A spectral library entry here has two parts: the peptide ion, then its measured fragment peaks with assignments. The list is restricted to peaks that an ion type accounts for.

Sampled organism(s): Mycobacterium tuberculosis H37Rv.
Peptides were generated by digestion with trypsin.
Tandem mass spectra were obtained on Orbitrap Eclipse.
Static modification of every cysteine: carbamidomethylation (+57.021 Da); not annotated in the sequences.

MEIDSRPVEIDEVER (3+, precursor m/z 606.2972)
mass = 175.12; ab = 14; id = y1
mass = 197.13; ab = 3; id = internal PV
mass = 229.12; ab = 2; id = internal ID
mass = 233.09; ab = 28; id = a2
mass = 245.08; ab = 3; id = internal DE
mass = 261.09; ab = 24; id = b2
mass = 359.17; ab = 3; id = internal DSR
mass = 403.23; ab = 5; id = y3
mass = 472.25; ab = 2; id = internal IDSR
mass = 514.26; ab = 3; id = y4-H2O
mass = 532.27; ab = 17; id = y4
mass = 647.30; ab = 8; id = y5
mass = 664.84; ab = 100; id = y11^2+
mass = 713.36; ab = 2; id = y12-H2O^2+
mass = 713.85; ab = 3; id = y12-NH3^2+
mass = 722.36; ab = 36; id = y12^2+
mass = 760.38; ab = 7; id = y6
mass = 770.39; ab = 3; id = y13-NH3^2+
mass = 778.90; ab = 73; id = y13^2+
mass = 834.41; ab = 11; id = y14-H2O^2+
mass = 843.42; ab = 46; id = y14^2+
mass = 889.43; ab = 5; id = y7
mass = 1057.50; ab = 3; id = b9
mass = 1085.55; ab = 17; id = y9
Reliability: 0.99

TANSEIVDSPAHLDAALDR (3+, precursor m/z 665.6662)
mass = 110.07; ab = 43; id = immonium H
mass = 145.10; ab = 77; id = a2
mass = 173.09; ab = 75; id = b2
mass = 175.12; ab = 86; id = y1
mass = 455.74; ab = 26; id = y8^2+
mass = 539.79; ab = 30; id = y10^2+
mass = 545.31; ab = 32; id = y5
mass = 583.30; ab = 100; id = y11^2+
mass = 660.34; ab = 57; id = y6
mass = 690.36; ab = 44; id = y13^2+
mass = 690.86; ab = 57; id = y13^2+ iso1
mass = 746.89; ab = 40; id = y14^2+
mass = 747.40; ab = 61; id = y14^2+ iso1
mass = 773.42; ab = 31; id = y7
mass = 910.48; ab = 61; id = y8
mass = 1078.57; ab = 65; id = y10
mass = 1280.62; ab = 29; id = y12
Reliability: 0.99

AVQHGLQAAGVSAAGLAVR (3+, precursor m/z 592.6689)
mass = 110.07; ab = 12; id = immonium H
mass = 143.12; ab = 15; id = a2
mass = 175.12; ab = 26; id = y1
mass = 345.23; ab = 12; id = y3
mass = 403.22; ab = 14; id = b8^2+
mass = 467.25; ab = 13; id = b10^2+
mass = 515.33; ab = 50; id = y5
mass = 586.37; ab = 62; id = y6
mass = 657.41; ab = 29; id = y7
mass = 734.40; ab = 16; id = b7
mass = 744.44; ab = 100; id = y8
mass = 805.43; ab = 19; id = b8
mass = 876.47; ab = 15; id = b9
mass = 900.53; ab = 27; id = y10
mass = 933.49; ab = 57; id = b10
Reliability: 0.98